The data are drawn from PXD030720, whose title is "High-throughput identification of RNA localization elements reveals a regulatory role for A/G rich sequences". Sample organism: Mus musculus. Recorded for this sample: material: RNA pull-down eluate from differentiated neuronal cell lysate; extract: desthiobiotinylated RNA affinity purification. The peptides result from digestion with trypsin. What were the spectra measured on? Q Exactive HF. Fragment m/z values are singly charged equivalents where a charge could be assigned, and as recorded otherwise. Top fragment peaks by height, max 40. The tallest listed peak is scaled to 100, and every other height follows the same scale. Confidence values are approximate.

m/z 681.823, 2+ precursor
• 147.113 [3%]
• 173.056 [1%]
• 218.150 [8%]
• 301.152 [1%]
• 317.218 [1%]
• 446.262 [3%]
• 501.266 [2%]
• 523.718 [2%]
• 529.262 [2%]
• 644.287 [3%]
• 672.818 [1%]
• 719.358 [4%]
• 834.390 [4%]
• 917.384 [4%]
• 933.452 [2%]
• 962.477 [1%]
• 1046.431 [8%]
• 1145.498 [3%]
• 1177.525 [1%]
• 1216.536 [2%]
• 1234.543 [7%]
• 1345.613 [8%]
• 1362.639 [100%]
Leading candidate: KGDEVDGTDEVAK
Probability correct: 99%
PTMs: none; Formula: C55H91N15O25; Share of listed intensity explained: 94%; Bonds covered: 10 of 12; Protein match: Poly [ADP-ribose] polymerase 1 (Parp1, P11103); Position in protein: 209-221; Protein's organism: Mus musculus
Explained peaks: 1362.639 (p), 1046.431 (b10), 218.150 (y2), 1234.543 (y12), 834.390 (y8), 719.358 (y7), 917.384 (b9), 644.287 (b6), 1145.498 (b11), 147.113 (y1), 446.262 (y4), 523.718 (b10^2), 933.452 (y9), 501.266 (a5), 1216.536 (b12), 529.262 (b5), 301.152 (b3), 672.818 (p-H2O^2), 1177.525 (y11), 317.218 (y3)